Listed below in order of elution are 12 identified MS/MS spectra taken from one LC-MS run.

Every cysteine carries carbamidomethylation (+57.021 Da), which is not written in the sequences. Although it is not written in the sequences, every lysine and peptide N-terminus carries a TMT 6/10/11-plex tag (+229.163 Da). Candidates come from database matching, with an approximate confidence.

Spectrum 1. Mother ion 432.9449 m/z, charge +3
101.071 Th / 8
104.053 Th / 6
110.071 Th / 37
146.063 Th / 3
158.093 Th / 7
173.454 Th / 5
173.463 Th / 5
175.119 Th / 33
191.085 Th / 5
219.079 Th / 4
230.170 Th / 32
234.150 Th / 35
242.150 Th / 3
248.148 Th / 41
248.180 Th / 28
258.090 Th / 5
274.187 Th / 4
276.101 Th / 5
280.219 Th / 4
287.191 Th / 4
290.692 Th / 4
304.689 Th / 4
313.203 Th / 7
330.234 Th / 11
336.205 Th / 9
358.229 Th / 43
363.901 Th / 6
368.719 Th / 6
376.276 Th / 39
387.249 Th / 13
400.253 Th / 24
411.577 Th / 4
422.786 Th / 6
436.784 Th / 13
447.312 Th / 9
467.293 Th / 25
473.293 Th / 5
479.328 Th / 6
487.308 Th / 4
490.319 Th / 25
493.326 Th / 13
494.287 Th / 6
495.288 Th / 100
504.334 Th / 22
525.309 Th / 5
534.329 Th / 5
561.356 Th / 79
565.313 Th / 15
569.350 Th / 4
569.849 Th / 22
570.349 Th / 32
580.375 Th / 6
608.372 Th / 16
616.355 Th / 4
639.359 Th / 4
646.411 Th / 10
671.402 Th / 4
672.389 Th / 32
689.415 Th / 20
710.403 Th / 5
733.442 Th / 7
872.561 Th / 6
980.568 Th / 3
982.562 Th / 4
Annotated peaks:
y1 +R	175.119
b3++ +KGE	387.249
b4 +V	872.561
b4++	436.784
b5++ +I	493.326
y1-NH3	158.093
immonium H	110.071
whole tag	230.170
What it could be:
* KGEVIHR - 90%
Formula: C52[13C]8H103N15[15N]2O14
Theoretical neutral mass: 1295.8079 Da
Precursor mass error: +3.8 ppm
Observed mass: 1295.813 Da

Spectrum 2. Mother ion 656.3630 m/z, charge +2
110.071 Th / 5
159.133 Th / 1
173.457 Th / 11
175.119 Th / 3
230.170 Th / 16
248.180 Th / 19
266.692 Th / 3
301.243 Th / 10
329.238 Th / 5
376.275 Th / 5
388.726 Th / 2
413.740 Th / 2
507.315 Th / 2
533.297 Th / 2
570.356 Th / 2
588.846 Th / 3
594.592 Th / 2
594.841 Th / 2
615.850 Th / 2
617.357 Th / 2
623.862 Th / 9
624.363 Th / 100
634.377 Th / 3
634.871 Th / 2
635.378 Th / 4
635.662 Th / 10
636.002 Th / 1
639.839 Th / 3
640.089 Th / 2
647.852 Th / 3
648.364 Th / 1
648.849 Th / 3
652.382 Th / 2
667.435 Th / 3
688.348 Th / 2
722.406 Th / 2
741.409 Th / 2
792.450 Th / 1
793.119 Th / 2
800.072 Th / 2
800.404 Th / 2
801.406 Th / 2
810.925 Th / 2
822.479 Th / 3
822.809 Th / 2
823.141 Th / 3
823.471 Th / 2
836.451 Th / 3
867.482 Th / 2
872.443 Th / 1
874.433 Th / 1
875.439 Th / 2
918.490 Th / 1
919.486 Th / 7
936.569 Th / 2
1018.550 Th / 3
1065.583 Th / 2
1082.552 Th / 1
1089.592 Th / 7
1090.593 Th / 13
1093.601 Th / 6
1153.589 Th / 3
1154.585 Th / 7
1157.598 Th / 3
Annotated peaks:
y1 +K	376.275
y2 +M	507.315
y3 +Q	635.378
y4 +S	722.406
y5 +N	836.451
b1 +V	329.238
y6-CH4SO	919.486
b5-CH4SO	741.409
b6-CH4SO	872.443
a1	301.243
prec-CH4SO++	624.363
prec-NH3++	647.852
whole tag	230.170
What it could be:
* VM[+15.9949]NSQMK - 90%
Formula: C49[13C]8H100N12[15N]2O16S2
Theoretical neutral mass: 1310.7092 Da
Precursor mass error: +1.7 ppm
Observed mass: 1310.711 Da

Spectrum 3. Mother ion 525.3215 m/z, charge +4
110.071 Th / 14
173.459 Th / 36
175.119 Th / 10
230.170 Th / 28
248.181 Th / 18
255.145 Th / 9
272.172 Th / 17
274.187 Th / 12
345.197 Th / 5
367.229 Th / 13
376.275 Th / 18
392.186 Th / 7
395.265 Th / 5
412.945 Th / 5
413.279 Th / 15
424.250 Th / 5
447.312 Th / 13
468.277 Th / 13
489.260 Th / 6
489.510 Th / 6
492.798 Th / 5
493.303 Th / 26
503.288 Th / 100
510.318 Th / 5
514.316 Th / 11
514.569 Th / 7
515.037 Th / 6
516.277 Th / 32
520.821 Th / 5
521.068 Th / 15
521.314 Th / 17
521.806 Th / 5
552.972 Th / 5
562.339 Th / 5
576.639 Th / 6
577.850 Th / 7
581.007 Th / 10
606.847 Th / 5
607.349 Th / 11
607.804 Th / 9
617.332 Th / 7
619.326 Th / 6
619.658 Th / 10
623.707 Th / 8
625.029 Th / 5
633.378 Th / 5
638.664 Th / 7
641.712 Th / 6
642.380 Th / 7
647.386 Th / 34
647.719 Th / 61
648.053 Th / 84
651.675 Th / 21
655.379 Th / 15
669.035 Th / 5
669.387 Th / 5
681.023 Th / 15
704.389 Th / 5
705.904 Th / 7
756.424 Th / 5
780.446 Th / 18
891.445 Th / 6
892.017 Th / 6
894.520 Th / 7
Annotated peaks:
y1 +K	376.275
y3 +GE	562.339
y7++	655.379
y8++ +T	705.904
y9++ +T	756.424
b3++ +KTT	395.265
prec-H2O++++	520.821
prec-NH3++++	521.068
whole tag	230.170
prec-NH3++++ isotope	521.314
What it could be:
* KTTFNEKGEK - 90%
Formula: C83[13C]16H164N18[15N]4O26
Theoretical neutral mass: 2097.2605 Da
Precursor mass error: -1.7 ppm
Observed mass: 2097.257 Da

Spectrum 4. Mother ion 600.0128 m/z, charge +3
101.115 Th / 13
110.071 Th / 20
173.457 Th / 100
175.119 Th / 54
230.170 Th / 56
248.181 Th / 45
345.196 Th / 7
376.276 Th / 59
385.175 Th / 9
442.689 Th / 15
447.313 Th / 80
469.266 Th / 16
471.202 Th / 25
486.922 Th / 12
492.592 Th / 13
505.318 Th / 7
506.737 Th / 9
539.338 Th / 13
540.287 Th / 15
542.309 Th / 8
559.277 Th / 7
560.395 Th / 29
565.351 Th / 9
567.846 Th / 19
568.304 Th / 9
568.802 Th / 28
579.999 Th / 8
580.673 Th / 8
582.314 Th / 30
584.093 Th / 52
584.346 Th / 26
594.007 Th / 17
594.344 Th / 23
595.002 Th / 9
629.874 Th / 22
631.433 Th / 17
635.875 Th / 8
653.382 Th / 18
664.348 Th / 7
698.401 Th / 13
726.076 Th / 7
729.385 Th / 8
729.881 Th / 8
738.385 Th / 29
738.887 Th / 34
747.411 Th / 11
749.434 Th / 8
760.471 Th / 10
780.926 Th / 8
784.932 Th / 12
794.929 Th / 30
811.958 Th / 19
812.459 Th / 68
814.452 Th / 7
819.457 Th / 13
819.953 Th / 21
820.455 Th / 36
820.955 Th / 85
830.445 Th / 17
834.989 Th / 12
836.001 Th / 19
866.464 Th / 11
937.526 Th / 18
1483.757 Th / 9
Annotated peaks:
y1 +R	175.119
y4 +HLD	540.287
b1 +D	345.196
b6++	565.351
b7++ +E	629.874
b8++ +H	698.401
b10++ +LD	812.459
prec-H2O+++	594.007
immonium H	110.071
whole tag	230.170
prec-H2O+++ isotope	594.344
What it could be:
* DSVQLKEHLDR - 95%
Formula: C72[13C]8H134N20[15N]2O24
Theoretical neutral mass: 1797.0150 Da
Precursor mass error: +0.8 ppm
Observed mass: 1797.017 Da

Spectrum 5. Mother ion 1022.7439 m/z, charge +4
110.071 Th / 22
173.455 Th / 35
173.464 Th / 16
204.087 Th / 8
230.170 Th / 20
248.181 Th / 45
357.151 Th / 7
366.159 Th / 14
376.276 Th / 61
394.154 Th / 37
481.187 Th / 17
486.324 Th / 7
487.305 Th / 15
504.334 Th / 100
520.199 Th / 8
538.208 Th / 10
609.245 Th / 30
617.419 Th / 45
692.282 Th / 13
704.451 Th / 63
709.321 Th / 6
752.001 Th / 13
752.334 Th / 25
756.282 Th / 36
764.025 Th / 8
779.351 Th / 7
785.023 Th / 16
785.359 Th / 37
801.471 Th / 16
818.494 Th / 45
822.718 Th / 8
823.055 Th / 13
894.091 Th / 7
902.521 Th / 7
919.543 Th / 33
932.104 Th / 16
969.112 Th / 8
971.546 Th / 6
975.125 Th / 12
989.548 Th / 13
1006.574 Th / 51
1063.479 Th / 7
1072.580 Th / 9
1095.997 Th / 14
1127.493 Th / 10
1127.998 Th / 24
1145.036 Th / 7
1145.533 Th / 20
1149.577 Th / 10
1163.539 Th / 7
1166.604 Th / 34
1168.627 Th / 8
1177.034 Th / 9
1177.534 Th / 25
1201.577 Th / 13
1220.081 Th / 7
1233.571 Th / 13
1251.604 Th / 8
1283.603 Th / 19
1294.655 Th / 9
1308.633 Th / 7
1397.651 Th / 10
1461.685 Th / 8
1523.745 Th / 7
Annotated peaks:
y1 +K	376.276
y2 +Q	504.334
y3 +L	617.419
y4 +S	704.451
y5 +N	818.494
y6 +T	919.543
y7 +S	1006.574
y8 +C	1166.604
y9 +Q	1294.655
y31+++	1233.571
b17++	1063.479
b17+++	709.321
b18++ +E	1127.998
b18+++	752.334
b19++ +V	1177.534
b19+++	785.359
b20+++ +I	823.055
b21++ +V	1283.603
b22+++ +N	894.091
b23++ +N	1397.651
b23+++	932.104
b24++ +Q	1461.685
y2-NH3	487.305
y5-NH3	801.471
y6-NH3	902.521
y7-NH3	989.548
y8-NH3	1149.577
int. NNQ	357.151
immonium H	110.071
whole tag	230.170
What it could be:
* CIHSGAMPQNYQDSLGHEVIVNNQCSTNSLQK - 90%
Formula: C165[13C]8H277N49[15N]2O57S3
Theoretical neutral mass: 4086.9716 Da
Precursor mass error: -6.1 ppm
Observed mass: 4086.946 Da

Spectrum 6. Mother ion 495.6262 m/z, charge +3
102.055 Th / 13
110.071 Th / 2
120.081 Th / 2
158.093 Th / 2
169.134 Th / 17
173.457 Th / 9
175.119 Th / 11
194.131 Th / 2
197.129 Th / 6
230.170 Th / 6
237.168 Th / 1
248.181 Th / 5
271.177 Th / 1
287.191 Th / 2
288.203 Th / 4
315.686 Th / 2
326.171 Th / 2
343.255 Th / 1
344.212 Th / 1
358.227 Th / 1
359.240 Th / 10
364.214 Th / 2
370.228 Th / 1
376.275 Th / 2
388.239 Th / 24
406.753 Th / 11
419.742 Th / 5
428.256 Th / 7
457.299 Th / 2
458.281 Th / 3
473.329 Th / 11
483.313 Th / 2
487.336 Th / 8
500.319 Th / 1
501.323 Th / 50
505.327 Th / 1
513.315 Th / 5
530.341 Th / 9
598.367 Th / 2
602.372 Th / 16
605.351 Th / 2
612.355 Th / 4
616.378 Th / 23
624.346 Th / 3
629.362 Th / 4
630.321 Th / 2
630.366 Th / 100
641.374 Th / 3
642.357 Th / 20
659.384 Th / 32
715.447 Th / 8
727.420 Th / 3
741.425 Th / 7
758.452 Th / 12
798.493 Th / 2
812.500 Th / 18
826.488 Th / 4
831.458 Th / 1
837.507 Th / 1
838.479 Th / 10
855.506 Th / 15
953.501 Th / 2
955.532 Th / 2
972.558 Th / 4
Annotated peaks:
y1 +R	175.119
y2 +L	288.203
y7	758.452
y8 +P	855.506
y8++	428.256
b3 +ALS	501.323
b4 +E	630.366
b5 +P	727.420
y1-NH3	158.093
y2-NH3	271.177
y7-NH3	741.425
y8-NH3	838.479
y8-NH3++	419.742
b3-H2O	483.313
b4-H2O	612.355
a3	473.329
a4	602.372
immonium E	102.055
whole tag	230.170
What it could be:
* ALSEPLSAAQLR - 85%
* anything else - 15%
Formula: C62[13C]4H114N17[15N]O20
Theoretical neutral mass: 1483.8561 Da
Precursor mass error: +0.4 ppm
Observed mass: 1483.857 Da

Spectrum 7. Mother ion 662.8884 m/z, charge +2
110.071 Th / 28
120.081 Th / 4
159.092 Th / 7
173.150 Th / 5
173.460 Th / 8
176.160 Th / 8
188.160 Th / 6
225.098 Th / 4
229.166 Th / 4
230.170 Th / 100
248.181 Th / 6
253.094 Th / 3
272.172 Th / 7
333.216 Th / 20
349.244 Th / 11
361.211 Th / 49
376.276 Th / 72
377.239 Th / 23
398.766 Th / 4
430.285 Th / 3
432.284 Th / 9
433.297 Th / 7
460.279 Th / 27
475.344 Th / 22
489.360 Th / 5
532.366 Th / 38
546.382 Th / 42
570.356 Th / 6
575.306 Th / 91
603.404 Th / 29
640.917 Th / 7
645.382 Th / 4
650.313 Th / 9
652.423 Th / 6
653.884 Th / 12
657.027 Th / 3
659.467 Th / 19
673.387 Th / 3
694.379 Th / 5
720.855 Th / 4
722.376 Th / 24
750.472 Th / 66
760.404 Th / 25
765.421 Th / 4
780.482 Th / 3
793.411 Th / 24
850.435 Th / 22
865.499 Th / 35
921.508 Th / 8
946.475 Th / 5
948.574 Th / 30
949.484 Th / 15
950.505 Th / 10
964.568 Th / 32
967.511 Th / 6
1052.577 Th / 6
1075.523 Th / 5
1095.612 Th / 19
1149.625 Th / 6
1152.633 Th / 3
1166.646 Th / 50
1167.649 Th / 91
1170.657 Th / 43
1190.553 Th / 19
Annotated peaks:
y1 +K	376.276
y2 +V	475.344
y3 +G	532.366
y4 +A	603.404
y5 +F	750.472
y6 +D	865.499
y7 +V	964.568
b1 +M	361.211
b2 +V	460.279
b3 +D	575.306
b4 +F	722.376
b5 +A	793.411
b6 +G	850.435
a1	333.216
a2	432.284
a4	694.379
a5	765.421
prec-H2O++	653.884
immonium F	120.081
whole tag	230.170
What it could be:
* MVDFAGVK - 99%
Formula: C55[13C]8H103N11[15N]2O15S
Theoretical neutral mass: 1323.7626 Da
Precursor mass error: -0.3 ppm
Observed mass: 1323.762 Da
Likely co-fragmented peptide: SLTNDWEDHLAVK [z=3] - b2 430.285, y3 546.382, b4 645.382, y4 659.467, b5 760.404, b7 1075.523, b8 1190.553

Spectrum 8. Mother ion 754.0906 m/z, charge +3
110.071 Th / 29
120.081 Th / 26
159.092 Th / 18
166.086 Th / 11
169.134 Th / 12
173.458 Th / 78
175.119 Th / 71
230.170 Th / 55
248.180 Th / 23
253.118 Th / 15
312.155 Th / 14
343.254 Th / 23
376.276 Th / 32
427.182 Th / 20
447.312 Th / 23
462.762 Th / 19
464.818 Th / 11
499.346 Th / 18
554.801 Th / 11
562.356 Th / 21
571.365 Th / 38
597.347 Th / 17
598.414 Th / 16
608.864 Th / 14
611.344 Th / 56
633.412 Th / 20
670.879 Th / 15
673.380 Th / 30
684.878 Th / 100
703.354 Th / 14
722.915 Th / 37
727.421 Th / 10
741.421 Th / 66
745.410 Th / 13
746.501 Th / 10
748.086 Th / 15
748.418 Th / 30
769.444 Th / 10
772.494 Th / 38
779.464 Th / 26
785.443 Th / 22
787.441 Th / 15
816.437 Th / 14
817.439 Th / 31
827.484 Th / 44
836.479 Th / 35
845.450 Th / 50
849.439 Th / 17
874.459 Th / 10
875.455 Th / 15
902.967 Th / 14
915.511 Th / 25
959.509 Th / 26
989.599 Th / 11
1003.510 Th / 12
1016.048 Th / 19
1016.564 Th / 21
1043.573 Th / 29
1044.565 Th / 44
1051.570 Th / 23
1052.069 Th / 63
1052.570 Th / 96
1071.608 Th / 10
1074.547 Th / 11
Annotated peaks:
y1 +R	175.119
y5	703.354
y6 +I	816.437
y7 +V	915.511
y11++	845.450
y12++ +D	902.967
y13++ +L	959.509
b1 +I	343.254
b3 +LD	571.365
b4++ +K	464.818
b6++ +CQ	608.864
b7++ +E	673.380
b8++ +V	722.915
b9++ +I	779.464
b10++ +N	836.479
b13++ +WLD	1043.573
b10-H2O++	827.484
prec-H2O+++	748.086
prec-NH3+++	748.418
immonium W	159.092
whole tag	230.170
What it could be:
* ILDKCQEVINWLDR - 99%
Formula: C95[13C]8H168N24[15N]2O28S
Theoretical neutral mass: 2259.2451 Da
Precursor mass error: +2.1 ppm
Observed mass: 2259.250 Da

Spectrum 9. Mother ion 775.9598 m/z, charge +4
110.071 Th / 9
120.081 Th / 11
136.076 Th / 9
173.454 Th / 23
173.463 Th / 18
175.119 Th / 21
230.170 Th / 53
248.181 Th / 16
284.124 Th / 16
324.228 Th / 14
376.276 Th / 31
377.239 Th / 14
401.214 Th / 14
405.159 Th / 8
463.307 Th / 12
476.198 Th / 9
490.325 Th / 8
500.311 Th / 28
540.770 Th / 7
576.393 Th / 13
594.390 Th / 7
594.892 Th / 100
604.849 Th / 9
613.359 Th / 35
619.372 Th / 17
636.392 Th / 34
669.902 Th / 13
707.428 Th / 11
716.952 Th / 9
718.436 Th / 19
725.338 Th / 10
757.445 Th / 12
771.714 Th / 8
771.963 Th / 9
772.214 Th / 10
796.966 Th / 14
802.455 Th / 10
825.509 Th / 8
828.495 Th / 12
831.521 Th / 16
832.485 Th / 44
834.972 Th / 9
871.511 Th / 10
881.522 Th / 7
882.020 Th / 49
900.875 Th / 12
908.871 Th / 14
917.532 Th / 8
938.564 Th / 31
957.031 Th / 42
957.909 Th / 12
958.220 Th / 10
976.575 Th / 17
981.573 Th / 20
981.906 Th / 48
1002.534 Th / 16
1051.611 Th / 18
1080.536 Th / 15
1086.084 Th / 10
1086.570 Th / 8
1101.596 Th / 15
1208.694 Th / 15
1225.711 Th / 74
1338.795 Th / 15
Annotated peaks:
y1 +R	175.119
y3 +PE	401.214
y6++ +IQK	500.311
y8 +PE	1225.711
y8++	613.359
y9 +L	1338.795
y9++	669.902
y12++ +CAV	834.972
y14++ +PF	957.031
y15+++ +K	757.445
y19+++	908.871
b1 +F	377.239
b2 +L	490.325
b3 +E	619.372
b4 +V	718.436
b5 +I	831.521
b6++ +K	594.892
b8++ +PF	716.952
b9++ +C	796.966
b10++ +A	832.485
b11++ +V	882.020
b12++ +L	938.564
b14++ +PE	1051.611
b17+++ +IQK	900.875
y8-NH3	1208.694
y8-NH3++	604.849
int. PFC	405.159
int. PFCA	476.198
int. PEIQK	825.509
immonium F	120.081
whole tag	230.170
What it could be:
* FLEVIKPFCAVLPEIQKPER - 99%
Formula: C137[13C]12H241N30[15N]3O35S
Theoretical neutral mass: 3099.8127 Da
Precursor mass error: -0.8 ppm
Observed mass: 3099.810 Da

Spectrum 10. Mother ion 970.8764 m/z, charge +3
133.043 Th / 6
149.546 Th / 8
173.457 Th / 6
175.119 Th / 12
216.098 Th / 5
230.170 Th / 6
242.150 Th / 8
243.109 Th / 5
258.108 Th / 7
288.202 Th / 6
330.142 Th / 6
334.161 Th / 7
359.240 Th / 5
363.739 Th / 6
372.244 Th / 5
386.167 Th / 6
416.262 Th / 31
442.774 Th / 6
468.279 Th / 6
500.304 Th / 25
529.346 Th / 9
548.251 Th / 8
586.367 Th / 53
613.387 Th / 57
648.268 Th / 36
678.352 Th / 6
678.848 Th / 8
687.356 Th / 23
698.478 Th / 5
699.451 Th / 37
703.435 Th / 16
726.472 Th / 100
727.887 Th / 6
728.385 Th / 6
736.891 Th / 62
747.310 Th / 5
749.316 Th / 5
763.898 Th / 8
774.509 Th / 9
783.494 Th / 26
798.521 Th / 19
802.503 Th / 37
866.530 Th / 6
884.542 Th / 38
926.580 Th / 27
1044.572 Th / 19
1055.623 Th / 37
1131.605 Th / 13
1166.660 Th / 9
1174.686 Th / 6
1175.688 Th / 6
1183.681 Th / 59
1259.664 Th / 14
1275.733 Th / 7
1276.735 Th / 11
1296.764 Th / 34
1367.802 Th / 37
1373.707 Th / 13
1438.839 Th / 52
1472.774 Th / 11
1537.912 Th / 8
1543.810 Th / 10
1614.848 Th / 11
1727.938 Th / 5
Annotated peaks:
y1 +R	175.119
y2 +L	288.202
y3 +A	359.240
y4 +G	416.262
y5 +L	529.346
y6 +G	586.367
y7 +L	699.451
y8 +V	798.521
y9 +Q	926.580
y10 +E	1055.623
y11 +Q	1183.681
y12 +I	1296.764
y13 +A	1367.802
y14 +A	1438.839
y15 +V	1537.912
b2 +AA	372.244
b3 +Q	500.304
b4 +L	613.387
b5 +I	726.472
b6 +G	783.494
b7 +T	884.542
b8 +C	1044.572
b9 +S	1131.605
b10 +Q	1259.664
b11 +N	1373.707
b12 +V	1472.774
b13 +A	1543.810
b14 +A	1614.848
b15 +I	1727.938
y11-NH3	1166.660
b7-H2O	866.530
a5	698.478
int. SQ	216.098
int. QL	242.150
int. QN	243.109
int. QE	258.108
int. SQN	330.142
int. QEQ	386.167
immonium C(cam)	133.043
whole tag	230.170
What it could be:
* AAQLIGTCSQNVAAIQEQVLGLGALR - 99%
Formula: C122[13C]4H217N36[15N]O39S
Theoretical neutral mass: 2909.5960 Da
Precursor mass error: +3.9 ppm
Observed mass: 2909.607 Da

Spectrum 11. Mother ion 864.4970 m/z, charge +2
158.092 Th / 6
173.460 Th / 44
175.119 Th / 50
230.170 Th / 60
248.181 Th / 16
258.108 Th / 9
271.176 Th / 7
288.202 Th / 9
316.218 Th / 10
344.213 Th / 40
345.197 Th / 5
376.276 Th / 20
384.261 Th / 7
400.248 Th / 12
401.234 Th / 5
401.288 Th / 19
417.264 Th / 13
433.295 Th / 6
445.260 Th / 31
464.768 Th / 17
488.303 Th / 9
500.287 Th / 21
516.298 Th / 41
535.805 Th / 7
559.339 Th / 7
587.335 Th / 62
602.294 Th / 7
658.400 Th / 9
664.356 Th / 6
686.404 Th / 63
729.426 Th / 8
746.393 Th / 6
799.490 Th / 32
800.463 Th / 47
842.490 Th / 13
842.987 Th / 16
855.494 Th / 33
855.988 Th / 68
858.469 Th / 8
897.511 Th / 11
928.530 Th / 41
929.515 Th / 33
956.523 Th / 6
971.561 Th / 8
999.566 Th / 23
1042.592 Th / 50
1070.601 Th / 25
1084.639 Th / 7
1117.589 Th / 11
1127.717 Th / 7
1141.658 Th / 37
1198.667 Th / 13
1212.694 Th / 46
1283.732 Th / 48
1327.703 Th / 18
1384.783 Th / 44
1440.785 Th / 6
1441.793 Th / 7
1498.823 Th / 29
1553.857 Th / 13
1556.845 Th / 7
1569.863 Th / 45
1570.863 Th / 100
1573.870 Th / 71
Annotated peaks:
y1 +R	175.119
y2 +L	288.202
y3 +L	401.288
y6 +AQE	729.426
y7 +A	800.463
y8 +E	929.515
y9 +L	1042.592
y10 +V	1141.658
y11 +A	1212.694
y12 +A	1283.732
y13 +T	1384.783
b1 +N	344.213
b2 +T	445.260
b3 +A	516.298
b4 +A	587.335
b5 +V	686.404
b6 +L	799.490
b7 +E	928.530
b8 +A	999.566
b9 +A	1070.601
b10 +Q	1198.667
b11 +E	1327.703
b12 +L	1440.785
y1-NH3	158.092
y2-NH3	271.176
y3-NH3	384.261
a1	316.218
a2	417.264
a3	488.303
a4	559.339
prec-H2O++	855.494
prec-NH3++	855.988
int. QE	258.108
whole tag	230.170
b12 isotope	1441.793
What it could be:
* NTAAVLEAAQELLR - 99%
Formula: C72[13C]4H131N20[15N]O24
Theoretical neutral mass: 1726.9780 Da
Precursor mass error: +0.8 ppm
Observed mass: 1726.979 Da

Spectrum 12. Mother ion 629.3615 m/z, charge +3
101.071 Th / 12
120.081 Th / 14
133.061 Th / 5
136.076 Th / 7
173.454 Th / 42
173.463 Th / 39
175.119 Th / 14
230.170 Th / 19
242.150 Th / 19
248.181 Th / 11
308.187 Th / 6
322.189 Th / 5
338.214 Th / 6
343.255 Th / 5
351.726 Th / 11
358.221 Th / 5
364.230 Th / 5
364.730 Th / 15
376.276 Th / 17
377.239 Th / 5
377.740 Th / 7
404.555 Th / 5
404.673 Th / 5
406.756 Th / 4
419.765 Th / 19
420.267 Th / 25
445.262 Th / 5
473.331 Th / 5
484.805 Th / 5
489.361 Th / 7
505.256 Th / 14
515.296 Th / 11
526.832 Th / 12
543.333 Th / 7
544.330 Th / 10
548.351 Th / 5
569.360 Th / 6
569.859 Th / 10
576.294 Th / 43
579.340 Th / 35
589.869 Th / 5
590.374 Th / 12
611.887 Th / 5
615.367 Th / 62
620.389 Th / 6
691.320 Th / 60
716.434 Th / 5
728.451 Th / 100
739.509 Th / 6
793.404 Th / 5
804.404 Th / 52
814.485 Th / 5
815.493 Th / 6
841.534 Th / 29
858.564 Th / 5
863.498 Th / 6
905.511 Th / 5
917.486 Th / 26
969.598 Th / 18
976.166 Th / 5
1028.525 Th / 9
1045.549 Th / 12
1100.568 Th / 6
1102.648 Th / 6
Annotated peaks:
y1 +R	175.119
y4 +GCL	505.256
y5 +A	576.294
y6 +D	691.320
y7 +L	804.404
y8 +L	917.486
y9 +Q	1045.549
b2 +NT	445.262
b3 +V	544.330
b4 +A	615.367
b5 +L	728.451
b6 +L	841.534
b7 +Q	969.598
y9-NH3	1028.525
int. LQ	242.150
immonium Q	101.071
whole tag	230.170
What it could be:
* NTVALLQLLDAGCLR - 99%
Formula: C79[13C]4H145N22[15N]O24S
Theoretical neutral mass: 1885.0658 Da
Precursor mass error: -1.7 ppm
Observed mass: 1885.063 Da

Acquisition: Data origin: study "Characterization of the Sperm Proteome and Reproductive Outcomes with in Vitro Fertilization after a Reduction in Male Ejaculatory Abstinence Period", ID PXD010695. This sample is of Homo sapiens origin. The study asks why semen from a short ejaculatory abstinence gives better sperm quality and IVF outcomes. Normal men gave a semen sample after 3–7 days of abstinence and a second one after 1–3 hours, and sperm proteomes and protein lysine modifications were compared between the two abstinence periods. The sample: material: sperm from semen; clinical group: normal. Cleavage enzyme: trypsin. Mass spectrometer: Orbitrap Fusion. Fragmentation method: HCD.